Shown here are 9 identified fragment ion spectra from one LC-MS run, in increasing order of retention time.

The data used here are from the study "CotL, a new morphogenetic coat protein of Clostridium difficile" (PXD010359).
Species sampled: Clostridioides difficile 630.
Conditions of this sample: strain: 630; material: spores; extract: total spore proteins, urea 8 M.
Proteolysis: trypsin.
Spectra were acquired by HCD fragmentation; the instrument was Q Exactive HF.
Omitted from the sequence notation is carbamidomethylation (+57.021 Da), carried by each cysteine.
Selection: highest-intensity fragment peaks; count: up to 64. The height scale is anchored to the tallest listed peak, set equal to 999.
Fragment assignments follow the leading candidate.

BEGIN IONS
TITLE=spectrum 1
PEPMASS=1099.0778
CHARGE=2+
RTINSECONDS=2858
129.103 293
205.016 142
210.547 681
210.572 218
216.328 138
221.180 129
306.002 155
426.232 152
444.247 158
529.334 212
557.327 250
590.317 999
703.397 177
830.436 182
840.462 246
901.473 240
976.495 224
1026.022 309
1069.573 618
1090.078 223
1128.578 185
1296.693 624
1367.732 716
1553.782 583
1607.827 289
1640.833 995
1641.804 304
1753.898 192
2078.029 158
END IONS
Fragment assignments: 590.317 = y6, 703.397 = y7 +I, 840.462 = y8 +H, 1069.573 = y10 +TQ, 1296.693 = y13 +GGI, 1367.732 = y14 +A, 1553.782 = y16 +GE, 1640.833 = y17 +S, 1753.898 = y18 +I, 444.247 = b4, 557.327 = b5 +I, 830.436 = b8 +SGE, 901.473 = b9 +A, 1128.578 = b12 +GGI, 1607.827 = b16, 976.495 = b20^2, 1026.022 = b21^2 +V, 129.103 = y1-H2O, 426.232 = b4-H2O, 529.334 = a5, 1090.078 = precursor-H2O^2
Suggested sequence: KTDVISGEAGGITQHIGASEVK, 99%
Protein's organism: Clostridioides difficile; Precursor neutral mass: 2196.141 Da

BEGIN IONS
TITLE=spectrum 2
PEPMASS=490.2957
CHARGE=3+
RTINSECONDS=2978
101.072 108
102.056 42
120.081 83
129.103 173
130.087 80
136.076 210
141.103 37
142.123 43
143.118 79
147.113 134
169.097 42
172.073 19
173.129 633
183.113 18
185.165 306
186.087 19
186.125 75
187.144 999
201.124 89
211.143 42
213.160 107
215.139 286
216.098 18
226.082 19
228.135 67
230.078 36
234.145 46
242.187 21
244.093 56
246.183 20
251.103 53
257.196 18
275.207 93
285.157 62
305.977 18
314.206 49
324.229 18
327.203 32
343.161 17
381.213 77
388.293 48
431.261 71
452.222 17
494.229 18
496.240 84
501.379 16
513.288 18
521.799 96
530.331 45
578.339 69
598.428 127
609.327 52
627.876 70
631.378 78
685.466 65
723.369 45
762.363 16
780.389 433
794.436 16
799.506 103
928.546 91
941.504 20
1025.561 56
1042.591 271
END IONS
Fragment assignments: 147.113 = y1 +K, 275.207 = y2 +K, 388.293 = y3 +I, 501.379 = y4 +I, 598.428 = y5 +P, 685.466 = y6 +S, 799.506 = y7 +N, 928.546 = y8 +E, 1042.591 = y9 +N, 521.799 = y9^2, 578.339 = y10^2 +I, 627.876 = y11^2 +V, 215.139 = b2 +TL, 314.206 = b3 +V, 129.103 = y1-H2O, 130.087 = y1-NH3, 257.196 = y2-H2O, 1025.561 = y9-NH3, 513.288 = y9-NH3^2, 187.144 = a2, 185.165 = internal LV-CO, 211.143 = internal PI, 213.160 = internal LV, 216.098 = internal NE-CO, 226.082 = internal NE-H2O, 228.135 = internal IN, 242.187 = internal IK, 244.093 = internal NE, 324.229 = internal PII, 327.203 = internal VIN, 102.056 = imm(E)
Suggested sequence: TLVINENSPIIKK, 99%
Protein's organism: Clostridioides difficile; Precursor neutral mass: 1467.865 Da

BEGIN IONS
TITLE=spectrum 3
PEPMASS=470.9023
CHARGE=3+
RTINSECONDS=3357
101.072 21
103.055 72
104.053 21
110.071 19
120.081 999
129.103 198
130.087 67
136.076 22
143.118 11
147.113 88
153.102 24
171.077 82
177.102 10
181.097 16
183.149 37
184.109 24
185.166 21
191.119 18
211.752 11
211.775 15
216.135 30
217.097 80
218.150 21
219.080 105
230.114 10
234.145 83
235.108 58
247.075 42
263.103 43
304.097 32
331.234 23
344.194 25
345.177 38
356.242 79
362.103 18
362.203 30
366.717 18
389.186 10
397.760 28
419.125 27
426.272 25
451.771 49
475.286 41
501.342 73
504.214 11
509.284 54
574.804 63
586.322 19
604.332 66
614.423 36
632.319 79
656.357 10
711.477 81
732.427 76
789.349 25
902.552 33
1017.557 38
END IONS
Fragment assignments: 147.113 = y1 +K, 234.145 = y2 +S, 362.203 = y3 +Q, 475.286 = y4 +I, 604.332 = y5 +E, 732.427 = y6 +K, 366.717 = y6^2, 451.771 = y8^2 +GL, 1017.557 = y9 +D, 509.284 = y9^2, 574.804 = y10^2 +M, 632.319 = y11^2 +D, 263.103 = b2 +FD, 129.103 = y1-H2O, 130.087 = y1-NH3, 216.135 = y2-H2O, 344.194 = y3-H2O, 345.177 = y3-NH3, 586.322 = y5-H2O, 235.108 = a2, 219.080 = internal DM-CO, 247.075 = internal DM, 304.097 = internal MDG, 362.103 = internal DMD, 419.125 = internal DMDG, 101.072 = imm(Q), 104.053 = imm(M), 120.081 = imm(F)
Suggested sequence: FDMDGLKEIQSK, 99%
Protein's organism: Clostridioides difficile; Precursor neutral mass: 1409.685 Da
Probably mixed in: AGTPIGILAK (2+, m/z 470.80): 218.150 = y2, 230.114 = b3, 331.234 = y3, 501.342 = y5, 614.423 = y6, 711.477 = y7

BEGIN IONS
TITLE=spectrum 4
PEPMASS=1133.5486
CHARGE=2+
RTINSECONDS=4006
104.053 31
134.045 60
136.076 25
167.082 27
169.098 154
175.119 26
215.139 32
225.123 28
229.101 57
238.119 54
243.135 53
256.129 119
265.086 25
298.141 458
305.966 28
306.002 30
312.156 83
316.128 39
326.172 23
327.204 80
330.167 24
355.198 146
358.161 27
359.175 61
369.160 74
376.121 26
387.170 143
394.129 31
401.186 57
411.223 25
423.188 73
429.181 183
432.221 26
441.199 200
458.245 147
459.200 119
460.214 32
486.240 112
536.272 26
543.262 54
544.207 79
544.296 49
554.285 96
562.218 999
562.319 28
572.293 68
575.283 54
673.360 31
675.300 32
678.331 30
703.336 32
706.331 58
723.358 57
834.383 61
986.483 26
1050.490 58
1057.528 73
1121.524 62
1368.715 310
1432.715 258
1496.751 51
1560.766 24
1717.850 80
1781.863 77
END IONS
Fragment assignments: 175.119 = y1 +R, 432.221 = y3 +QE, 673.360 = y6 +GAL, 1050.490 = y9 +TEM[Oxidation], 1121.524 = y10 +A, 1432.715 = y13 +PTL, 1560.766 = y14 +Q, 229.101 = b2 +MP, 316.128 = b3 +S, 387.170 = b4 +A, 486.240 = b5 +V, 543.262 = b6 +G, 706.331 = b7 +Y, 834.383 = b8 +Q, 1057.528 = y10-CH4SO, 1368.715 = y13-CH4SO, 369.160 = b4-H2O, 359.175 = a4, 458.245 = a5, 678.331 = a7, 104.053 = imm(M), 136.076 = imm(Y)
Suggested sequence: MPSAVGYQPTLATEM[Oxidation]GALQER, 99%
Protein's organism: Clostridioides difficile; Precursor neutral mass: 2265.083 Da

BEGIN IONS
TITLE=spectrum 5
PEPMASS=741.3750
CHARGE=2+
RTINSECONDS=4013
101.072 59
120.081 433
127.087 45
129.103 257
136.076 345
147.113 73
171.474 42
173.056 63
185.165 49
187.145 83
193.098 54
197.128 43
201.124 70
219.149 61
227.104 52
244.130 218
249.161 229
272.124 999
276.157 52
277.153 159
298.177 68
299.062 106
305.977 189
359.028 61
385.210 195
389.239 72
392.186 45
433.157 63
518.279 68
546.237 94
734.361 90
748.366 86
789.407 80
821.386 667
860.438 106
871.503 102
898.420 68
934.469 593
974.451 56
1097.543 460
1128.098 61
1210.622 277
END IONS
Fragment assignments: 147.113 = y1 +K, 276.157 = y2 +E, 389.239 = y3 +I, 518.279 = y4 +E, 734.361 = y6 +SE, 821.386 = y7 +S, 934.469 = y8 +I, 1097.543 = y9 +Y, 1210.622 = y10 +L, 173.056 = b2 +DG, 272.124 = b3 +V, 385.210 = b4 +L, 129.103 = y1-H2O, 244.130 = a3, 201.124 = internal IS, 249.161 = internal LY-CO, 277.153 = internal LY, 433.157 = internal SSEE, 136.076 = imm(Y)
Suggested sequence: DGVLYISSEEIEK, 99%
Protein's organism: Clostridioides difficile; Precursor neutral mass: 1480.735 Da

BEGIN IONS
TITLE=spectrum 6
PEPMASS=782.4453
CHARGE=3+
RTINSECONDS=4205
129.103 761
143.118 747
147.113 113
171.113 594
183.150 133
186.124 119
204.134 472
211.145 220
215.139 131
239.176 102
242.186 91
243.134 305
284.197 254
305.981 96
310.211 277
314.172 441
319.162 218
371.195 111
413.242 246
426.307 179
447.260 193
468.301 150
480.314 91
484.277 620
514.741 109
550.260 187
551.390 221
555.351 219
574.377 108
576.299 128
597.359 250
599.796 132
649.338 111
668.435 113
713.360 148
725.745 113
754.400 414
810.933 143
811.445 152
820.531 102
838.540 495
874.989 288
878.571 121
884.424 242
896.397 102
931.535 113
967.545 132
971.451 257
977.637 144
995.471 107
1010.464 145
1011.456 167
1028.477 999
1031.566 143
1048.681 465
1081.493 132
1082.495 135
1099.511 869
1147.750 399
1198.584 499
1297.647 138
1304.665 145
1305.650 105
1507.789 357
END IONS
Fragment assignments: 147.113 = y1 +K, 204.134 = y2 +G, 319.162 = y3 +D, 447.260 = y4 +K, 576.299 = y5 +E, 713.360 = y6 +H, 884.424 = y8 +GN, 971.451 = y9 +S, 1028.477 = y10 +G, 514.741 = y10^2, 1099.511 = y11 +A, 550.260 = y11^2, 1198.584 = y12 +V, 599.796 = y12^2, 1297.647 = y13 +V, 649.338 = y13^2, 1507.789 = y15 +PL, 754.400 = y15^2, 810.933 = y16^2 +L, 874.989 = y17^2 +K, 931.535 = y18^2 +I, 1031.566 = y20^2 +EA, 725.745 = y21^3 +I, 171.113 = b2 +AV, 284.197 = b3 +I, 413.242 = b4 +E, 484.277 = b5 +A, 597.359 = b6 +I, 838.540 = b8 +KL, 468.301 = b9^2 +P, 1048.681 = b10 +L, 1147.750 = b11 +V, 574.377 = b11^2, 129.103 = y1-H2O, 186.124 = y2-H2O, 1010.464 = y10-H2O, 1011.456 = y10-NH3, 1081.493 = y11-H2O, 1082.495 = y11-NH3, 820.531 = b8-H2O, 143.118 = a2, 183.150 = internal LP-CO, 211.145 = internal LP, 215.139 = internal IE-CO, 242.186 = internal IK, 243.134 = internal IE, 310.211 = internal PLV, 314.172 = internal IEA, 426.307 = internal AIKL
Suggested sequence: AVIEAIKLPLVVAGSGNHEKDGK, 99%
Protein's organism: Clostridioides difficile; Precursor neutral mass: 2344.314 Da

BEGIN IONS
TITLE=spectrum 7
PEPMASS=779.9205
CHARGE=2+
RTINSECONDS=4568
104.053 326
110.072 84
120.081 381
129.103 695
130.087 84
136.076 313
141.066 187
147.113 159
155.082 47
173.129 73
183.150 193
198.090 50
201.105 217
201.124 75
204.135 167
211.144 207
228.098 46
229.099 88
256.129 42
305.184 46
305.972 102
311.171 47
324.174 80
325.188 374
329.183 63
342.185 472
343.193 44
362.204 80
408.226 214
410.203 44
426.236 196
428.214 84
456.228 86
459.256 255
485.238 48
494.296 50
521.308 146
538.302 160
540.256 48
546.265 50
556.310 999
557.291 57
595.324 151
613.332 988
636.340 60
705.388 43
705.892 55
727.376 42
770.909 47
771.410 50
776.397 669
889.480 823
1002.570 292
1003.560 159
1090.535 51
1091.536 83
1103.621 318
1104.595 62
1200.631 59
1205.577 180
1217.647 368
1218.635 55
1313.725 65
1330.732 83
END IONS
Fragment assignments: 147.113 = y1 +K, 204.135 = y2 +G, 305.184 = y3 +T, 362.204 = y4 +G, 459.256 = y5 +P, 556.310 = y6 +P, 613.332 = y7 +G, 776.397 = y8 +Y, 889.480 = y9 +L, 1002.570 = y10 +I, 1103.621 = y11 +T, 1217.647 = y12 +N, 1330.732 = y13 +L, 229.099 = b2 +MP, 342.185 = b3 +L, 456.228 = b4 +N, 129.103 = y1-H2O, 130.087 = y1-NH3, 538.302 = y6-H2O, 595.324 = y7-H2O, 1200.631 = y12-NH3, 1313.725 = y13-NH3, 705.388 = y14-H2O^2, 705.892 = y14-NH3^2, 324.174 = b3-H2O, 540.256 = b5-NH3, 201.105 = a2, 770.909 = precursor-H2O^2, 771.410 = precursor-NH3^2, 155.082 = internal GP, 183.150 = internal PL-CO, 211.144 = internal PL, 256.129 = internal PGT, 311.171 = internal LNT-H2O, 325.188 = internal PLN, 329.183 = internal LNT, 410.203 = internal PPGTG, 426.236 = internal PLNT, 104.053 = imm(M), 136.076 = imm(Y)
Suggested sequence: MPLNTILYGPPGTGK, 99%
Protein's organism: Clostridioides difficile; Precursor neutral mass: 1557.826 Da

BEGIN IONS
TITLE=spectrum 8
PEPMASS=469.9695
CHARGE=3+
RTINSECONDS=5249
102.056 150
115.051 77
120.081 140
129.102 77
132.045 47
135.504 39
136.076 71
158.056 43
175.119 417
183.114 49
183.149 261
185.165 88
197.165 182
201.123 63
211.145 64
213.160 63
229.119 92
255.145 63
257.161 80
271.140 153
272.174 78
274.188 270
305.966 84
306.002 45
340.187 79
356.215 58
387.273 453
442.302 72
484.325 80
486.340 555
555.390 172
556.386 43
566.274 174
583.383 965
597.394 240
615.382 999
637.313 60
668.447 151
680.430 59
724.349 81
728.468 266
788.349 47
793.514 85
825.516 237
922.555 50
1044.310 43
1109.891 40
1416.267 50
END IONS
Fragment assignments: 175.119 = y1 +R, 274.188 = y2 +V, 387.273 = y3 +I, 486.340 = y4 +V, 615.382 = y5 +E, 728.468 = y6 +L, 825.516 = y7 +P, 583.383 = b5, 680.430 = b6 +P, 793.514 = b7 +L, 922.555 = b8 +E, 257.161 = y2-NH3, 211.145 = b2-NH3, 340.187 = b3-NH3, 555.390 = a5, 185.165 = internal VI-CO, 201.123 = internal VE-CO, 213.160 = internal VI, 229.119 = internal VE, 102.056 = imm(E)
Suggested sequence: KVEILPLEVIVR, 99%
Protein's organism: Clostridioides difficile; Precursor neutral mass: 1406.887 Da

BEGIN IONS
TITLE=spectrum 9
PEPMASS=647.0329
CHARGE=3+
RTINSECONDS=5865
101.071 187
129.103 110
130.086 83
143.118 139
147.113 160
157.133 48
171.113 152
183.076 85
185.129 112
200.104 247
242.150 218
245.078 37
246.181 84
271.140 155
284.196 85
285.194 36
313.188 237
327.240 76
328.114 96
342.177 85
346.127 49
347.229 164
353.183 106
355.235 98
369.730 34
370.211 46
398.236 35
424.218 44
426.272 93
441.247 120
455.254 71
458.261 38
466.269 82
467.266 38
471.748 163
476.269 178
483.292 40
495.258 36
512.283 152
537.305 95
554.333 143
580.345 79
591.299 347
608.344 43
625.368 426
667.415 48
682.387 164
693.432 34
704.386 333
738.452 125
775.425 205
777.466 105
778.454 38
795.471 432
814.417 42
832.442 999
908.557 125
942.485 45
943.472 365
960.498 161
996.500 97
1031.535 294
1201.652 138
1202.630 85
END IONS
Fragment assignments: 147.113 = y1 +K, 246.181 = y2 +V, 347.229 = y3 +T, 476.269 = y4 +E, 591.299 = y5 +D, 704.386 = y6 +L, 775.425 = y7 +A, 832.442 = y8 +G, 960.498 = y9 +Q, 1031.535 = y10 +A, 1201.652 = y12 +GL, 171.113 = b2 +IG, 284.196 = b3 +I, 355.235 = b4 +A, 426.272 = b5 +A, 554.333 = b6 +Q, 625.368 = b7 +A, 738.452 = b8 +L, 795.471 = b9 +G, 908.557 = b10 +L, 129.103 = y1-H2O, 130.086 = y1-NH3, 458.261 = y4-H2O, 942.485 = y9-H2O, 943.472 = y9-NH3, 471.748 = y9-H2O^2, 537.305 = b6-NH3, 608.344 = b7-NH3, 777.466 = b9-H2O, 778.454 = b9-NH3, 143.118 = a2, 327.240 = a4, 157.133 = internal IA-CO, 185.129 = internal IA, 200.104 = internal AQ, 242.150 = internal GIA, 245.078 = internal DE, 271.140 = internal AAQ, 313.188 = internal QAL, 328.114 = internal DET-H2O, 342.177 = internal AAQA, 346.127 = internal DET, 370.211 = internal QALG, 101.071 = imm(Q)
Suggested sequence: IGIAAQALGLAQGALDETVK, 99%
Protein's organism: Clostridioides difficile; Precursor neutral mass: 1938.077 Da